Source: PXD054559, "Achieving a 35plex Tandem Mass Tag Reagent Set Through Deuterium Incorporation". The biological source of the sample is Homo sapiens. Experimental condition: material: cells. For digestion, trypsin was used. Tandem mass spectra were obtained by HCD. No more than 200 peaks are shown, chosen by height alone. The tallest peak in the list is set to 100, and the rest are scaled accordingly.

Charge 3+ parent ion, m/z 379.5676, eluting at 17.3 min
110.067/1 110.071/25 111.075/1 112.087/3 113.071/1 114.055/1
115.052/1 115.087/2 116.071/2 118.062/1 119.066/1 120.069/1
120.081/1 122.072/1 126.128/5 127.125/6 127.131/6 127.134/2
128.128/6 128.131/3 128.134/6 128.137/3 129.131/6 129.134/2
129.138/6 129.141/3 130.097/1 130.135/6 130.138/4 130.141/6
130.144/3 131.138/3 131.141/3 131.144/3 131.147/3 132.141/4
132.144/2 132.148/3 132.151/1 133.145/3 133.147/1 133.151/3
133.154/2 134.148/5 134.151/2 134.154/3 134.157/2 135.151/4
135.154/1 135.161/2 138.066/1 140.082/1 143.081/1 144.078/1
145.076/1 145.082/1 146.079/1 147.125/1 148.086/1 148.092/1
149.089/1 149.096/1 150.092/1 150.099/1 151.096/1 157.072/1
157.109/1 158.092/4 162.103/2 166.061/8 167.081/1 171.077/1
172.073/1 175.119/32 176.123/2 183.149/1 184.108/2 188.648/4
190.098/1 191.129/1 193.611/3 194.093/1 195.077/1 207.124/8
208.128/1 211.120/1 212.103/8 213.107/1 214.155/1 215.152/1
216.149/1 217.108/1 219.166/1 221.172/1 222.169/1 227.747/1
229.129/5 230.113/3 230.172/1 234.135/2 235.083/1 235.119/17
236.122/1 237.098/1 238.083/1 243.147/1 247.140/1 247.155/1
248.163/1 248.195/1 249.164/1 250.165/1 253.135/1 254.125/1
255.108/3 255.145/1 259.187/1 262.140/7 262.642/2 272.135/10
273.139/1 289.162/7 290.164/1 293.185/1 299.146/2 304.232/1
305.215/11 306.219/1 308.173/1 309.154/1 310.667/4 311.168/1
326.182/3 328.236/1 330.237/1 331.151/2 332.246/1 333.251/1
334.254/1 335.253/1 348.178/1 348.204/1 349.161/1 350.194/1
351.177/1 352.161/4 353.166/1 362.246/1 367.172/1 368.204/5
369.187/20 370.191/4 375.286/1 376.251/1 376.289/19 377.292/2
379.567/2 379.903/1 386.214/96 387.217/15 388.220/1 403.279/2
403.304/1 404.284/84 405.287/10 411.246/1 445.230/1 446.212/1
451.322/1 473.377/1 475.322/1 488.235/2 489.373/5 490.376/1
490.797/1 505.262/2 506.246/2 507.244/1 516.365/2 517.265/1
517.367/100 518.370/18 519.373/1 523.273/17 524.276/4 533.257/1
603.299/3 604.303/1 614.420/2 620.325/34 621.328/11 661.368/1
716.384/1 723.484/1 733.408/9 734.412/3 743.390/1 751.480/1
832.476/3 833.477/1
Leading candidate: [TMTpro]-VLPHPNR (confidence 99%)
Modified residues: a TMTpro tag on the N-terminus
Theoretical neutral mass: 1135.6787 Da
Precursor mass error: +2.0 ppm
Backbone bonds with an ion: 6 of 6
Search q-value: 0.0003
Taxon: Homo sapiens
Observed mass: 1135.681 Da
Labelled peaks: Imm-H = 110.071; Imm-H M+1 = 111.075; Imm-R-NH3 = 112.087; reporter ion = 126.128; reporter ion = 127.125; reporter ion = 127.131; reporter ion = 127.134; reporter ion = 128.128; reporter ion = 128.131; reporter ion = 128.134; reporter ion = 128.137; reporter ion = 129.131; reporter ion = 129.134; reporter ion = 129.138; reporter ion = 129.141; reporter ion = 130.135; reporter ion = 130.138; reporter ion = 130.141; reporter ion = 130.144; reporter ion = 131.138; reporter ion = 131.141; reporter ion = 131.144; reporter ion = 131.147; reporter ion = 132.141; reporter ion = 132.144; reporter ion = 132.148; reporter ion = 132.151; reporter ion = 133.145; reporter ion = 133.147; reporter ion = 133.151; reporter ion = 133.154; reporter ion = 134.148; reporter ion = 134.151; reporter ion = 134.154; reporter ion = 134.157; reporter ion = 135.151; reporter ion = 135.154; reporter ion = 135.161; y1-H2O = 157.109; y1-NH3 = 158.092; y1 = 175.119; y1 M+1 = 176.123; int(PN-CO) = 184.108; y3^2 = 193.611; int(PH-CO) = 207.124; int(PH-CO) M+1 = 208.128; int(PN) = 212.103; int(PN) M+1 = 213.107; int(PH) = 235.119; int(PH) M+1 = 236.122; y4^2 = 262.140; y4^2 M+1 = 262.642; y2-NH3 = 272.135; y2-NH3 M+1 = 273.139; y2 = 289.162; y2 M+1 = 290.164; intact tag = 305.215; intact tag M+1 = 306.219; y5^2 = 310.667; y5^2 M+1 = 311.168; int(LPH) = 348.204; int(HPN) = 349.161; y3-H2O = 368.204; y3-NH3 = 369.187; y3-NH3 M+1 = 370.191; a1 = 376.289; a1 M+1 = 377.292; p^3 = 379.567; p^3 M+1 = 379.903; y3 = 386.214; y3 M+1 = 387.217; y3 M+2 = 388.220; b1 = 404.284; b1 M+1 = 405.287; int(PHPN) = 446.212; a2 = 489.373; a2 M+1 = 490.376; y4-H2O = 505.262; y4-NH3 = 506.246; b2 = 517.367; b2 M+1 = 518.370; b2 M+2 = 519.373; y4 = 523.273; y4 M+1 = 524.276; y5-NH3 = 603.299; y5-NH3 M+1 = 604.303; b3 = 614.420; y5 = 620.325; y5 M+1 = 621.328; y6-NH3 = 716.384; a4 = 723.484; y6 = 733.408; y6 M+1 = 734.412; b4 = 751.480